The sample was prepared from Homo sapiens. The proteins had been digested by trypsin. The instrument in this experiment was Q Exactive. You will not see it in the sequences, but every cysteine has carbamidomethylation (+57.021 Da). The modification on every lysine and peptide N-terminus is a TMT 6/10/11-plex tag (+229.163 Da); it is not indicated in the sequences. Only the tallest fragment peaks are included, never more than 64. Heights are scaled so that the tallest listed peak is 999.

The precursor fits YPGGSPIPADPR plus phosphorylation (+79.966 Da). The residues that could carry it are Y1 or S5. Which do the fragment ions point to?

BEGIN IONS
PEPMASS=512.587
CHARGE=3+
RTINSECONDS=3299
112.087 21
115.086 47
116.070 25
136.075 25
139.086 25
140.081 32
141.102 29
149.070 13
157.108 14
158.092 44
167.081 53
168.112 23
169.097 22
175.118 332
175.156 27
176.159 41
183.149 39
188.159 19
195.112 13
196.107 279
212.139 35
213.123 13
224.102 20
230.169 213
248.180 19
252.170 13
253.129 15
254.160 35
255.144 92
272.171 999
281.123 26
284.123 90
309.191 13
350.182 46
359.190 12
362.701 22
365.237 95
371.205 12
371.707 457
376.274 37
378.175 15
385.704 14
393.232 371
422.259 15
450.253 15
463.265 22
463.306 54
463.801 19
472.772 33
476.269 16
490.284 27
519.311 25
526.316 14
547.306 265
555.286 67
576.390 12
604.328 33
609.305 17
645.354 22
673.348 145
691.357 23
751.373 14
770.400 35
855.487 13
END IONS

The fragment evidence, b1 at 393.232, b3 at 547.306 and b4 at 604.328, agrees with S5 but not with Y1. The modification is on S5: YPGGS(+79.97)PIPADPR.

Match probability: 99%
Ions assigned: 112.087 immonium R-NH3; 136.075 immonium Y; 141.102 PA-CO internal; 157.108 y1-H2O; 158.092 y1-NH3; 169.097 PA internal; 175.118 y1; 230.169 tag ion; 254.160 y2-H2O; 255.144 y2-NH3; 272.171 y2; 284.123 PAD internal; 365.237 a1; 393.232 b1; 490.284 b2; 519.311 a3; 547.306 b3; 555.286 y5; 604.328 b4; 673.348 b5-H3PO4; 770.400 b6-H3PO4